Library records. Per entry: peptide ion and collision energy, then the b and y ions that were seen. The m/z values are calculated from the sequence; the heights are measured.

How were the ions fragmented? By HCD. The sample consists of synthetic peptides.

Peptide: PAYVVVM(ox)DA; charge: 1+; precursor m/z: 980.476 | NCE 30
-----
(169.097 22) b2
(332.160 83) b3
(352.117 19) y3
(431.229 100) b4
(451.186 10) y4
(530.297 61) b5
(550.254 4) y5
(629.366 16) b6
(649.323 2) y6
(776.401 3) b7
(891.428 3) b8
-----

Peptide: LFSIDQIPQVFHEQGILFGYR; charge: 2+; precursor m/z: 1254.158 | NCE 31
-----
(175.119 11) y1
(261.160 11) b2
(338.182 3) y2
(348.192 14) b3
(395.204 6) y3
(542.272 3) y4
(576.303 7) b5
(655.356 13) y5
(704.361 16) b6
(817.445 12) b7
(825.462 5) y7
(845.939 33) y14++
(953.520 14) y8
(1024.023 4) y17++
(1082.563 12) y9
(1124.081 3) y19++
(1219.622 19) y10
(1366.690 19) y11
(1465.759 5) y12
(1690.870 100) y14
-----

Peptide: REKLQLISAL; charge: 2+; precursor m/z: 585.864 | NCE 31
-----
(132.102 29) y1
(203.139 38) y2
(286.151 12) b2
(290.171 38) y3
(328.198 6) b5++
(384.740 90) b6++
(403.255 12) y4
(441.282 100) b7++
(484.798 38) b8++
(516.339 4) y5
(520.317 60) b9++
(527.330 15) b4
(655.389 37) b5
(768.473 44) b6
(881.557 67) b7
(968.589 13) b8
(1039.626 12) b9
-----

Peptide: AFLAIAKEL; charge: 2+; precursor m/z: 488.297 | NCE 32
-----
(132.102 7) y1
(219.113 100) b2
(332.197 49) b3
(379.245 2) y7++
(389.239 47) y3
(403.234 17) b4
(460.277 43) y4
(516.318 2) b5
(573.361 39) y5
(587.355 2) b6
(644.398 59) y6
(757.482 27) y7
(844.493 4) b8
-----

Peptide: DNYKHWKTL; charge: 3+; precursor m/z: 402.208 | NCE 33
-----
(132.102 95) y1
(230.077 61) b2
(233.150 89) y2
(274.166 4) y4++
(329.651 4) b5++
(342.695 46) y5++
(361.245 38) y3
(393.140 5) b3
(406.742 41) y6++
(486.738 21) b7++
(488.274 100) y7++
(521.235 4) b4
(545.296 38) y8++
(547.324 29) y4
(658.294 4) b5
(684.383 39) y5
(812.478 9) y6
(975.541 4) y7
-----

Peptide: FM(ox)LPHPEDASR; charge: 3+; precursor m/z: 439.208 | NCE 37
-----
(175.119 11) y1
(262.151 3) y2
(295.111 9) b2
(333.188 30) y3
(337.659 15) y6++
(406.188 11) y7++
(408.195 2) b3
(448.215 23) y4
(454.715 7) y8++
(577.258 27) y5
(674.310 100) y6
(811.369 10) y7
(908.422 13) y8
-----

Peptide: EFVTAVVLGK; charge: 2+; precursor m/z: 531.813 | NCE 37
-----
(147.113 13) y1
(204.134 66) y2
(277.118 43) b2
(317.218 100) y3
(376.187 2) b3
(416.287 61) y4
(515.355 37) y5
(548.271 1) b5
(586.392 46) y6
(687.440 79) y7
(786.508 24) y8
-----

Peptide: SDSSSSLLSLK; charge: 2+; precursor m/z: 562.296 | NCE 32
-----
(147.113 15) y1
(203.066 94) b2
(260.197 12) y2
(290.098 16) b3
(347.229 44) y3
(377.130 1) b4
(460.313 26) y4
(573.397 17) y5
(660.429 40) y6
(747.461 88) y7
(834.493 58) y8
(921.525 100) y9
(1036.552 8) y10
-----

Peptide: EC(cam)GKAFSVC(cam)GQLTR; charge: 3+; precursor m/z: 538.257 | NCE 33
-----
(175.119 10) y1
(276.167 13) y2
(290.081 3) b2
(367.684 18) y6++
(389.251 23) y3
(517.309 14) y4
(546.234 2) b5
(574.331 83) y5
(633.835 1) y11++
(662.346 7) y12++
(693.302 2) b6
(734.361 100) y6
(742.361 3) y13++
(780.334 5) b7
(833.430 10) y7
(879.403 2) b8
(920.462 6) y8
(1067.530 3) y9
(1138.567 3) y10
-----